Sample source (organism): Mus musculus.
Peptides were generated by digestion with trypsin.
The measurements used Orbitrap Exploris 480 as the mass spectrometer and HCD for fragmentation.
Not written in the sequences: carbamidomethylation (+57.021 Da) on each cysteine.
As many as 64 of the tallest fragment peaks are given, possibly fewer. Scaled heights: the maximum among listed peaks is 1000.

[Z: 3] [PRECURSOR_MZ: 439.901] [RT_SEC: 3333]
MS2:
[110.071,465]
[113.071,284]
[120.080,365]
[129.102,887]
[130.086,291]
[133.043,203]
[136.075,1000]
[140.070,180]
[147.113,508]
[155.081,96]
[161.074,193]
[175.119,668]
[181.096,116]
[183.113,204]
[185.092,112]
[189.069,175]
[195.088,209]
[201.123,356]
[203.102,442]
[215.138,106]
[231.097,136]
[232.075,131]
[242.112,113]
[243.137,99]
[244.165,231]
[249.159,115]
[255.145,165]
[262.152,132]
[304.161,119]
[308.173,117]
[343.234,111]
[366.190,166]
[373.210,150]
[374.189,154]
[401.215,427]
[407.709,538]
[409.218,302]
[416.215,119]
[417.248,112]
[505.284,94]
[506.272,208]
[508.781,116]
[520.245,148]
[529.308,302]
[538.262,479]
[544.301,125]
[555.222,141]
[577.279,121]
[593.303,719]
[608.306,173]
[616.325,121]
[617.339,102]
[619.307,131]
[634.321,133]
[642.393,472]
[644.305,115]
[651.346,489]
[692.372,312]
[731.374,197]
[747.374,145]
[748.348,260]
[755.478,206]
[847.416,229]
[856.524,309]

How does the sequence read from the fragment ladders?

With a charge of 3+, the precursor at m/z 439.901 amounts to 1316.681 Da as a neutral molecule.

y ladder, read from the C-terminal end, beginning with water plus a proton (19.018):
y1 175.119: +156.101 = R
y2 304.161: +129.042 = E
y3 401.215: +97.054 = P
y4 529.308: +128.093 = K
y5 642.393: +113.085 = L/I
y6 755.478: +113.085 = L/I
y7 856.524: +101.046 = T
Going from the last y ion to the whole peptide (MH+): 461.16 = a gap of unknown composition

Putting the steps together: <gap 461.16>TLLKPER. This is not a full sequence. Read L as L or I.

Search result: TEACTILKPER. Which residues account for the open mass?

461.16 Da is TEAC(cam), whose residues add up to 461.158.
Calculated mass 1316.676 Da; observed 1316.681 Da.

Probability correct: 99%
Ion assignments: 175.119 [y1], 304.161 [y2], 401.215 [y3], 529.308 [y4], 642.393 [y5], 755.478 [y6], 856.524 [y7], 508.781 [y8^2+], 544.301 [y9^2+], 231.097 [b2], 203.102 [a2], 133.043 [imm. C(cam)]